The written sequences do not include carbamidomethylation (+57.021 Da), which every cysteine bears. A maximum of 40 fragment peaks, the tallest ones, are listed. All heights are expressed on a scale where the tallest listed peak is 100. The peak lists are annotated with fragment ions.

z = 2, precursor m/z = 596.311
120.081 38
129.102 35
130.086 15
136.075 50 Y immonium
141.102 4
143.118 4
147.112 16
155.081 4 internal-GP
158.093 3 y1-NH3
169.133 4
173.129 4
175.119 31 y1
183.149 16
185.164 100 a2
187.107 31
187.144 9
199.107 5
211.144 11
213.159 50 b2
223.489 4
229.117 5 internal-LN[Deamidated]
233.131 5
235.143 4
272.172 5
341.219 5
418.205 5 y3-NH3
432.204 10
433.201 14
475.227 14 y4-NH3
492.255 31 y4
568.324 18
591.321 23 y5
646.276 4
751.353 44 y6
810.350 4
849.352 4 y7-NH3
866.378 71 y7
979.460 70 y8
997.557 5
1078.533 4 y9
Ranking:
  LVLN[Deamidated]CVGPYR: confident
Modifications: deamidation on N4; Formula: C53H86N14O15S; Explained intensity: 65%; Bond coverage: 7 of 9; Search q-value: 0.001; Neutral mass: 1190.607 Da

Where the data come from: Taxon: Mus musculus. Proteomic profiling of mouse male germ cells isolated at nine sub-stages of spermatogenesis, from spermatogonia through meiosis to round spermatids. Each sample's peptides were split into five high-pH fractions and each fraction was analysed three times. The sample: material: male germ cells; fraction: fraction 3. Enzyme used for proteolysis: trypsin. Acquisition details: instrument Q Exactive HF, fragmentation HCD.